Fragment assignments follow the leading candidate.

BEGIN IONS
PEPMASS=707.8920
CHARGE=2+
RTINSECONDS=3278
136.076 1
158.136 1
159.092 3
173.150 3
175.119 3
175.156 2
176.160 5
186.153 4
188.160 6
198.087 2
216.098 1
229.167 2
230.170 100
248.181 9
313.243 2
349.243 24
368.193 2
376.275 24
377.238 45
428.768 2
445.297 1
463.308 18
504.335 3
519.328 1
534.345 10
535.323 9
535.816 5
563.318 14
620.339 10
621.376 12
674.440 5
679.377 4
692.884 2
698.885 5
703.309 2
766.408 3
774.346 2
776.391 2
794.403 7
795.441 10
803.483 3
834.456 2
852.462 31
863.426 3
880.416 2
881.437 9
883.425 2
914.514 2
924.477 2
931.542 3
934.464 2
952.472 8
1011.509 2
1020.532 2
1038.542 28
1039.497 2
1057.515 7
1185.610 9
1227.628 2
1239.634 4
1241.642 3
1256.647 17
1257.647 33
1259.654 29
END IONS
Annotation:
- y1, 376.28
- y2, 463.31
- y3, 534.35
- y4, 621.38
- y6, 795.44
- y7, 852.46
- y8, 1038.54
- b1, 377.24
- b2, 563.32
- b3, 620.34
- b5, 794.40
- b6, 881.44
- b7, 952.47
- b8, 1039.50
- y2-H2O, 445.30
- y7-H2O, 834.46
- y8-H2O, 1020.53
- b5-H2O, 776.39
- b6-H2O, 863.43
- b7-H2O, 934.46
- a1, 349.24
- a2, 535.32
- a5, 766.41
- a7, 924.48
- a8, 1011.51
- parent-H2O^2, 698.89
- W immonium, 159.09
- intact tag, 230.17
Best match: [TMT6plex]-FWGSSSASK[TMT6plex] (confidence 99%)
Modified residues: a TMT 6/10/11-plex tag on the N-terminus and a TMT 6/10/11-plex tag on K9; Elemental formula: C59[13C]8H101N13[15N]2O18; Precursor mass error: +2.6 ppm; Share of listed intensity explained: 68%; Bond coverage: 7 of 8; Protein match: Nuclear protein MDM1 (Dmel\CG17816, A8JQV2); Taxon: Drosophila melanogaster; Measured neutral mass: 1413.769 Da; Stretches of unproven order: none

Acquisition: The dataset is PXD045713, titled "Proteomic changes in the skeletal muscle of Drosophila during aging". This sample is of Drosophila melanogaster origin. Conditions of this sample: run type: fraction series; strain: w1118; material: thorax (skeletal muscle), male; mixed conditions: age 1 week and 8 weeks; fraction: 13. Enzymatic digestion was performed using trypsin. Fragmentation: HCD; instrument: Orbitrap Fusion.